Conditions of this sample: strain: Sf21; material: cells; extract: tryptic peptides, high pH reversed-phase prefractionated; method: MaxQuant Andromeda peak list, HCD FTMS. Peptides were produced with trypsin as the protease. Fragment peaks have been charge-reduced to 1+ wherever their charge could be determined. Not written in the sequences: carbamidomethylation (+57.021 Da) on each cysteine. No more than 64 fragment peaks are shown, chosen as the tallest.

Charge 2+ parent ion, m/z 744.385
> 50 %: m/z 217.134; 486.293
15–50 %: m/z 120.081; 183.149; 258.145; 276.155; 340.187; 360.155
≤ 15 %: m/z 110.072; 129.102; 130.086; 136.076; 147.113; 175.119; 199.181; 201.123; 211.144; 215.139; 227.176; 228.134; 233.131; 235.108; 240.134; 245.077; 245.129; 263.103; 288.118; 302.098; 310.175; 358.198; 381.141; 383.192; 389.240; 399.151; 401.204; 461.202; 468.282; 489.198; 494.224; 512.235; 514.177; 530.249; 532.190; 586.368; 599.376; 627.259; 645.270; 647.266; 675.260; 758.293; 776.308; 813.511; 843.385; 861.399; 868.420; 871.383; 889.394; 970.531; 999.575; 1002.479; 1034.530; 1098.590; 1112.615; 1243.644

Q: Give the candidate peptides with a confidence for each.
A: {"PFDEGETLIPIEK": 0.99}

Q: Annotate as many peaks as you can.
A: 120.081: immonium F; 129.102: y(1)-H2O; 130.086: y(1)-NH3; 147.113: y(1); 183.149: int. IP-CO; 199.181: int. LI-CO; 211.144: int. IP; 215.139: int. TL; 217.134: a(2); 227.176: int. LI; 235.108: int. FD-CO; 245.077: int. DE; 245.129: b(2); 258.145: y(2)-H2O; 263.103: int. FD; 276.155: y(2); 288.118: int. GET; 302.098: int. DEG; 340.187: int. PIE; 360.155: b(3); 389.240: y(3); 401.204: int. GETL; 461.202: a(4); 468.282: y(4)-H2O; 486.293: y(4); 489.198: b(4); 599.376: y(5); 647.266: a(6); 675.260: b(6); 758.293: b(7)-H2O; 776.308: b(7); 813.511: y(7); 861.399: a(8); 871.383: b(8)-H2O; 889.394: b(8); 999.575: y(9); 1002.479: b(9); 1243.644: y(11)

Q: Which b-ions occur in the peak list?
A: b2, b3, b4, b6, b7, b8 and b9.

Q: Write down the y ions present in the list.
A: y1, y2, y3, y4, y5, y7, y9 and y11.

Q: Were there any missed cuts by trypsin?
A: No, none.

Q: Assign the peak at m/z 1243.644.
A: m/z 1243.644 = y(11); the last 11 residues (DEGETLIPIEK), charge 1+.